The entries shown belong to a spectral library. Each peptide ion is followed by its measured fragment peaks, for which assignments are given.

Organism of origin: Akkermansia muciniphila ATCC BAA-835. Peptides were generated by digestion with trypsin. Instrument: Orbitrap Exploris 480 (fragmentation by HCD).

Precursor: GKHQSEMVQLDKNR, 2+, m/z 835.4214
110.071 | 0.058 "imm(H)"
129.102 | 0.078
155.092 | 0.023
175.118 | 0.041 "y1"
186.086 | 0.050
186.123 | 0.028 "b2"
220.073 | 0.023
231.124 | 0.070
234.144 | 0.026
244.111 | 0.080
254.112 | 0.029
266.122 | 0.041 "HQ internal"
272.105 | 0.113
276.169 | 0.023
305.173 | 0.064 "b3-H2O"
323.181 | 0.045 "b3"
331.105 | 0.097
359.139 | 0.070
383.151 | 0.022
408.189 | 0.030
417.257 | 0.110 "y3"
428.157 | 0.034
451.236 | 0.060 "b4"
487.229 | 0.058
505.244 | 1.000
532.278 | 0.032 "y4"
538.270 | 0.022 "b5"
584.208 | 0.029
616.273 | 0.025
645.359 | 0.039 "y5"
665.350 | 0.031
665.829 | 0.023 "y11-NH3²⁺"
667.319 | 0.024 "b6"
671.356 | 0.047
674.336 | 0.029 "y11²⁺"
678.336 | 0.047
679.347 | 0.150
690.324 | 0.086
712.296 | 0.027
725.336 | 0.034
733.853 | 0.038 "y12-H2O²⁺"
734.344 | 0.037 "y12-NH3²⁺"
742.867 | 0.459 "y12²⁺"
773.425 | 0.085 "y6"
783.351 | 0.026
791.412 | 0.052
793.417 | 0.048
798.347 | 0.029 "b7"
800.382 | 0.026
809.400 | 0.066
809.881 | 0.039
817.414 | 0.156
818.396 | 0.174
826.422 | 0.091 "precursor-H2O²⁺"
826.917 | 0.152 "precursor-NH3²⁺"
872.492 | 0.054 "y7"
897.421 | 0.051 "b8"
1003.542 | 0.064 "y8"
1132.588 | 0.071 "y9"
1219.610 | 0.226 "y10"
1253.584 | 0.050 "b11"
1330.620 | 0.028 "y11-NH3"
1347.672 | 0.161 "y11"
1348.655 | 0.045
Certainty: 0.90

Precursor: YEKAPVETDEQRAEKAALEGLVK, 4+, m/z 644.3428
102.055 | 0.102 "imm(E)"
110.071 | 0.096
120.081 | 0.070
129.102 | 0.955 "y1-H2O"
130.086 | 0.156 "y1-NH3"
136.076 | 0.548 "imm(Y)"
143.118 | 0.094
147.113 | 0.293 "y1"
169.133 | 0.164 "PV-CO internal"
187.144 | 0.092
197.128 | 0.114 "PV internal"
199.108 | 0.090
240.134 | 0.113
246.181 | 0.131 "y2"
265.118 | 0.356 "a2"
293.113 | 0.203 "b2"
329.182 | 0.074 "EKA internal"
330.689 | 0.112
357.174 | 0.072
384.224 | 0.072
401.240 | 0.603
402.243 | 1.000
416.286 | 0.130 "y4"
421.207 | 0.107 "b3"
432.227 | 0.158
442.279 | 0.282
474.235 | 0.144 "b4-H2O"
492.245 | 0.477 "b4"
495.265 | 0.084
513.273 | 0.096
545.330 | 0.151 "y5"
552.980 | 0.072
571.315 | 0.142 "y21⁴⁺"
571.565 | 0.176 "y21⁴⁺ M+1"
586.654 | 0.104 "y16³⁺"
626.306 | 0.106
629.348 | 0.092
629.679 | 0.129
630.005 | 0.086
640.090 | 0.118 "precursor-NH3⁴⁺"
640.333 | 0.093
658.416 | 0.185 "y6"
689.037 | 0.097
689.370 | 0.160
695.040 | 0.897 "y19³⁺"
706.916 | 0.088 "y13²⁺"
709.611 | 0.083
709.858 | 0.085
710.399 | 0.101
718.719 | 0.407 "y20³⁺"
729.454 | 0.228 "y7"
759.944 | 0.072
761.417 | 0.343 "y21³⁺"
771.435 | 0.148 "y14²⁺"
800.494 | 0.150 "y8"
817.413 | 0.080 "b7"
823.885 | 0.094 "b14²⁺"
828.949 | 0.206 "y15²⁺"
879.475 | 0.439 "y16²⁺"
934.990 | 0.108 "y17-H2O²⁺"
943.996 | 0.589 "y17²⁺"
993.532 | 0.201 "y18²⁺"
1042.060 | 0.230 "y19²⁺"
1077.577 | 0.088 "y20²⁺"
Certainty: 0.99

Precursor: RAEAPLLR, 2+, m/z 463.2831
104.053 | 0.018
110.071 | 0.034
112.087 | 0.088 "imm(R-NH3)"
115.086 | 0.058
116.071 | 0.036
129.102 | 0.103
130.086 | 0.018
136.075 | 0.029
140.082 | 0.029
141.102 | 0.037 "AP-CO internal"
147.113 | 0.023
156.113 | 0.041
157.108 | 0.093 "y1-H2O"
158.092 | 0.112 "y1-NH3"
169.097 | 0.041 "AP internal"
173.128 | 0.019
175.119 | 0.659 "y1"
183.124 | 0.041
211.119 | 0.027 "b2-NH3"
246.181 | 0.017
249.159 | 0.019
263.142 | 0.088 "b5²⁺"
271.176 | 0.131 "y2-NH3"
288.204 | 0.018 "y2"
329.192 | 0.030 "a3"
340.161 | 0.020 "b3-NH3"
357.188 | 0.117 "b3"
369.178 | 0.023 "AEAP internal"
377.738 | 0.085
400.232 | 0.036 "a4"
411.202 | 0.032 "b4-NH3"
428.225 | 0.223 "b4"
433.759 | 0.106
440.731 | 0.018
442.270 | 0.036
446.255 | 0.018
454.280 | 0.059 "precursor-H2O²⁺"
454.769 | 1.000 "precursor-NH3²⁺"
471.758 | 0.021
472.260 | 0.049
481.314 | 0.050 "y4-NH3"
497.282 | 0.021 "a5"
498.349 | 0.082
525.279 | 0.031 "b5"
569.376 | 0.220 "y5"
570.388 | 0.044
593.339 | 0.037
595.339 | 0.024
600.345 | 0.036
610.367 | 0.168 "a6"
621.333 | 0.098 "b6-NH3"
622.349 | 0.028
638.362 | 0.545 "b6"
648.331 | 0.036
698.419 | 0.142 "y6"
706.429 | 0.047
723.451 | 0.309 "a7"
734.420 | 0.053 "b7-NH3"
751.446 | 0.376 "b7"
768.461 | 0.019
769.457 | 0.346 "y7"
779.445 | 0.040
811.410 | 0.027
866.508 | 0.202
Certainty: 0.99

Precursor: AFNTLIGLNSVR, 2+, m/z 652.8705
101.071 | 0.084
104.053 | 0.047
110.071 | 0.077
120.081 | 0.295 "imm(F)"
129.102 | 0.292
136.075 | 0.092
143.118 | 0.197 "IG-CO internal"
171.113 | 0.114 "IG internal"
175.119 | 0.177 "y1"
191.118 | 0.212 "a2"
198.087 | 0.061 "NT-H2O internal"
199.108 | 0.052
202.083 | 0.049 "NS internal"
216.097 | 0.083 "NT internal"
217.137 | 0.127
219.112 | 0.143 "b2"
219.148 | 0.066
230.150 | 0.048
245.132 | 0.043
247.144 | 0.042
262.119 | 0.051 "FN internal"
286.142 | 0.076
313.187 | 0.042
329.180 | 0.049 "NTL internal"
330.139 | 0.091
333.157 | 0.062 "b3"
345.155 | 0.044
401.149 | 0.079
416.193 | 0.155 "b4-H2O"
429.212 | 0.062
434.203 | 0.133 "b4"
458.238 | 0.050 "y4-NH3"
459.293 | 0.232
475.263 | 0.092 "y4"
502.266 | 0.054
519.293 | 0.047 "a5"
529.277 | 0.138 "b5-H2O"
530.266 | 0.041 "b5-NH3"
547.293 | 0.048 "b5"
573.323 | 0.048
588.347 | 0.092 "y5"
622.856 | 0.091
628.343 | 0.047 "y6-NH3"
645.367 | 0.842 "y6"
679.399 | 0.047
736.419 | 0.113
741.422 | 0.039 "y7-NH3"
758.451 | 1.000 "y7"
778.408 | 0.053
793.352 | 0.048
800.942 | 0.119
806.436 | 0.049
815.927 | 0.045
836.455 | 0.108
871.537 | 0.337 "y8"
884.975 | 0.047
885.458 | 0.088
893.976 | 0.195
972.582 | 0.196 "y9"
1004.505 | 0.089
1068.607 | 0.045 "y10-H2O"
1069.611 | 0.058 "y10-NH3"
1086.626 | 0.170 "y10"
1131.607 | 0.087
Certainty: 0.99